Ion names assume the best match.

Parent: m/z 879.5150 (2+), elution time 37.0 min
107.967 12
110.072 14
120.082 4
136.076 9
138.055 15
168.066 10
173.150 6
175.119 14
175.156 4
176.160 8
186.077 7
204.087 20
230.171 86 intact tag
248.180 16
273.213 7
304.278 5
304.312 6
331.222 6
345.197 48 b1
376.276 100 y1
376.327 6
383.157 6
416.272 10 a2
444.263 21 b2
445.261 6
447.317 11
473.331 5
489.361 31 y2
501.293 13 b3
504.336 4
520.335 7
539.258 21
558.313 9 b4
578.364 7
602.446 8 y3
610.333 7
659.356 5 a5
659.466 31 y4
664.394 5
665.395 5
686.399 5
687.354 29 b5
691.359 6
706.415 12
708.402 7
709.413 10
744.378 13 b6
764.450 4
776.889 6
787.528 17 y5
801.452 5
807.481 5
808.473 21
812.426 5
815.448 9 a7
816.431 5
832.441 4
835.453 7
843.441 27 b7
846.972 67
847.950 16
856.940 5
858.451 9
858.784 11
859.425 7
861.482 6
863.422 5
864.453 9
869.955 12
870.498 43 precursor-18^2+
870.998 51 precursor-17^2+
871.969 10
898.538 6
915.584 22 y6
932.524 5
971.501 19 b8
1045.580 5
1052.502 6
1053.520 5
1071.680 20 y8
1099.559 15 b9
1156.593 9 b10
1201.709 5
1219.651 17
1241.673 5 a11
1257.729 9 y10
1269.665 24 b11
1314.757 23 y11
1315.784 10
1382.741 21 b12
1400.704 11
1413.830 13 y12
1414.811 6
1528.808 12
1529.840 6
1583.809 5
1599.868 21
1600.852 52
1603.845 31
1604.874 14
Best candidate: [TMT6plex]-DVGGEGVQQGLLK[TMT6plex], probability 99%
Mass error: +3.7 ppm
Matched intensity: 50%
Cleavages seen: 12 of 12
Protein: ATP-dependent clpX-like chaperone, mitochondrial (Clpx, Q5U2U0)
Location: 374-386
Species: Rattus norvegicus

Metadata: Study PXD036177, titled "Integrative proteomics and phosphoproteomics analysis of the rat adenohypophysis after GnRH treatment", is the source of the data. Origin (species): Rattus norvegicus. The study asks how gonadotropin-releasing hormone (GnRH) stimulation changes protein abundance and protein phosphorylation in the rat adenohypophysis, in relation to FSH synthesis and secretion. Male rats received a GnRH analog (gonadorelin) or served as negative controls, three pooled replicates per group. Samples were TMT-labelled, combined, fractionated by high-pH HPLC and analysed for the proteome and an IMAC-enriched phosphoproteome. Experimental condition: material: adenohypophysis; multiplexed conditions: negative control and GnRH (gonadorelin) treated. Digestion enzyme: trypsin. MS/MS on Q Exactive HF, fragmentation by HCD.